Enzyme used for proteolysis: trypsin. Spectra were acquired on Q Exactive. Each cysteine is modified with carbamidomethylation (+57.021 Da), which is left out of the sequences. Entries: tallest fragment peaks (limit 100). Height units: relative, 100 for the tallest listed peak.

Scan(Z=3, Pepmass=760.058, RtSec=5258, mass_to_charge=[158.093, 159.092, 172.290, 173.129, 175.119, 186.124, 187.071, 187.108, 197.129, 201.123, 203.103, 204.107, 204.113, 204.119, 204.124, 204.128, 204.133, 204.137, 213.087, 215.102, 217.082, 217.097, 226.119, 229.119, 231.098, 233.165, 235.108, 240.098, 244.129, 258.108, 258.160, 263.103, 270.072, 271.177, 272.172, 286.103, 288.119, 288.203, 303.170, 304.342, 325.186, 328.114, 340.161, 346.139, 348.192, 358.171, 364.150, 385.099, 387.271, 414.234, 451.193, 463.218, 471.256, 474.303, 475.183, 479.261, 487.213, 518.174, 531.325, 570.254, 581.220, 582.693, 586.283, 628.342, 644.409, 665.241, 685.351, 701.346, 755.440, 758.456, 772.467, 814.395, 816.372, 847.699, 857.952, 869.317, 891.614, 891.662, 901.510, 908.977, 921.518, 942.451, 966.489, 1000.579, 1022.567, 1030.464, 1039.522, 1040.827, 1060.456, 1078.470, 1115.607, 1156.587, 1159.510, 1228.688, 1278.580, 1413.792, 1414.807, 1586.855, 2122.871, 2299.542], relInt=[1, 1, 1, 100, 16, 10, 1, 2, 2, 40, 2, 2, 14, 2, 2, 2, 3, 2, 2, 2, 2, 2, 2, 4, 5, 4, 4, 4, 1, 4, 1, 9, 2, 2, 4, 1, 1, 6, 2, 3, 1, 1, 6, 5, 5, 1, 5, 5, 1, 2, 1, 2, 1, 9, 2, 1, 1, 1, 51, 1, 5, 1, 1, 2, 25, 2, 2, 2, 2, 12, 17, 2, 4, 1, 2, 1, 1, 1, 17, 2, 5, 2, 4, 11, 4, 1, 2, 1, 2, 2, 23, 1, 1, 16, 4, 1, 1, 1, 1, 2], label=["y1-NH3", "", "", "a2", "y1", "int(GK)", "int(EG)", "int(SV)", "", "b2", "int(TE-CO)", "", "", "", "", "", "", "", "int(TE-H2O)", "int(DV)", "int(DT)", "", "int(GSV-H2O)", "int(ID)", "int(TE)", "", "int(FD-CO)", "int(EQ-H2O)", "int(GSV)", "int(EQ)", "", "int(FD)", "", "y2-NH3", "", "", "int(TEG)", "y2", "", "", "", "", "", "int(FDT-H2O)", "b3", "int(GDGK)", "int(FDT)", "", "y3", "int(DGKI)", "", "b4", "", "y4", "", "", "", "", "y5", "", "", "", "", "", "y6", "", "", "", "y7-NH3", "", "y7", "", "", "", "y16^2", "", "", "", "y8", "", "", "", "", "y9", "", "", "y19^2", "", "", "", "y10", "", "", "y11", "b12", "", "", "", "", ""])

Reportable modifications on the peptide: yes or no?
No, none.

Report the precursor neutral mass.
The value is 2277.152 Da, the product of (m/z − 1.00728) and 3.

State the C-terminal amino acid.
Arginine, written R.

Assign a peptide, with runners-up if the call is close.
SLFDTEGDGKIDVEQIGSVLR
Probability correct: 0.99

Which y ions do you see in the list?
y1, y2, y3, y4, y5, y6, y7, y8, y9, y10, y11, y16 and y19.

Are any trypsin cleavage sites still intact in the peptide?
Total missed: 1 (after K10).

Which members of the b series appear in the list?
b2, b3, b4 and b12.